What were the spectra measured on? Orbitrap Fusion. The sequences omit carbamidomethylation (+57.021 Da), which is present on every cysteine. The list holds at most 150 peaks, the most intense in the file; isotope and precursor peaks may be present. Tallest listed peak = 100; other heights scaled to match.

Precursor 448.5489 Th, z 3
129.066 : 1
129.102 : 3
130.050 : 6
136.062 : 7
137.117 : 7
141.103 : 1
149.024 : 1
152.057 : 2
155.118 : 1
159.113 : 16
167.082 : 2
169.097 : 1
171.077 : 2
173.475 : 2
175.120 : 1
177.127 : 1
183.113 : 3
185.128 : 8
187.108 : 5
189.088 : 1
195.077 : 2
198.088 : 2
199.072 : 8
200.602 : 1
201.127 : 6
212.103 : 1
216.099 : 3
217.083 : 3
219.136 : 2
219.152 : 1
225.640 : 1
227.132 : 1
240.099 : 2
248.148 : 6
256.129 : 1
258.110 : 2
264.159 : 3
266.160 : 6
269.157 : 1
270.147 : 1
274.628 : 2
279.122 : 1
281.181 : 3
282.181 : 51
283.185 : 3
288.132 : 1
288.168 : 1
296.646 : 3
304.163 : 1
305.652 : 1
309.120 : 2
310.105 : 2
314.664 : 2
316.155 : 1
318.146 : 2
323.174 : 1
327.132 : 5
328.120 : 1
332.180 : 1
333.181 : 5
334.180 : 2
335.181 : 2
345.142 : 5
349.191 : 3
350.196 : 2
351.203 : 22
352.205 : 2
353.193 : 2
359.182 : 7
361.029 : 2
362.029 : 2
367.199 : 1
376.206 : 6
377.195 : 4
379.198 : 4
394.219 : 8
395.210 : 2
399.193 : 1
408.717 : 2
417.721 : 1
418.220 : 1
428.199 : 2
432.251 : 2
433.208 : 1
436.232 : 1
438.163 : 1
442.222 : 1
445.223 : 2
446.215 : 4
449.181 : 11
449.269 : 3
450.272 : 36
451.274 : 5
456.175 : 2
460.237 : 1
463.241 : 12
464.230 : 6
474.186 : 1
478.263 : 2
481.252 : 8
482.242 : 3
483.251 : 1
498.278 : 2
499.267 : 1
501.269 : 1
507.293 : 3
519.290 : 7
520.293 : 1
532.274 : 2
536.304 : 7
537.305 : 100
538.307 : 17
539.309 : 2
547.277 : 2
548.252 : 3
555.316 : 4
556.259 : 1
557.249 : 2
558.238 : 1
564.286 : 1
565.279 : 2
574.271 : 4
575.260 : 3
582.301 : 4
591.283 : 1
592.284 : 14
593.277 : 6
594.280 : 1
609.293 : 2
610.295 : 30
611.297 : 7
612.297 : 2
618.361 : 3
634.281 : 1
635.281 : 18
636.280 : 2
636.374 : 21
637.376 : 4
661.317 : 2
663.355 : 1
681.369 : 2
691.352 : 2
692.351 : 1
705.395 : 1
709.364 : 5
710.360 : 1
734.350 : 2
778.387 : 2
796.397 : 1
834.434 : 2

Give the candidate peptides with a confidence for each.
K(+8)EQSEVSVS(ph)PR(+10) - secure, 99%

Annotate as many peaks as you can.
y1 (185.128), y2 (282.181), y4 (548.252), y4²⁺ (274.628), y5 (635.281), y5²⁺ (318.146), y6 (734.350), b2 (266.160), b3 (394.219), b4 (481.252), b5 (610.295), b5²⁺ (305.652), b6 (709.364), b7 (796.397), y3-H3PO4 (351.203), y4-H3PO4 (450.272), y4-H3PO4²⁺ (225.640), y5-H3PO4 (537.305), y5-H3PO4²⁺ (269.157), y6-H3PO4 (636.374), b2-H2O (248.148), b3-H2O (376.206), b3-NH3 (377.195), b4-H2O (463.241), b5-H2O (592.284), b5-H2O²⁺ (296.646), b6-H2O (691.352), b7-H2O (778.387), a5 (582.301), a6 (681.369), internal-VS-CO (159.113), internal-VS-H2O (169.097), internal-VS (187.108), internal-SE-CO (189.088), internal-QS-H2O (198.088), internal-SE-H2O (199.072), internal-QS (216.099), internal-SE (217.083), internal-EQ-H2O (240.099), internal-EQ (258.110), internal-SEV (316.155), internal-EQS-H2O (327.132), internal-EQS (345.142), internal-EQSE (474.186), y2 13C (283.185), y3-H3PO4 13C (352.205), y4-H3PO4 13C (451.274), y5-H3PO4 13C (538.307), y5-H3PO4 13C2 (539.309), b5-H2O 13C (593.277), b5-H2O 13C2 (594.280), b5 13C (611.297), b5 13C2 (612.297), y5 13C (636.280), y6-H3PO4 13C (637.376), b6-H2O 13C (692.351), b6 13C (710.360)

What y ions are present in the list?
y1, y2, y4, y5 and y6.

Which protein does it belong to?
Arginine/serine-rich coiled-coil protein 2 (RSRC2, Q7L4I2), residues 24 to 34.

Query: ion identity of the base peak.
The ion y5-H3PO4 accounts for m/z 537.305: the last 5 residues (SVSPR), charge 1+ after loss of phosphoric acid.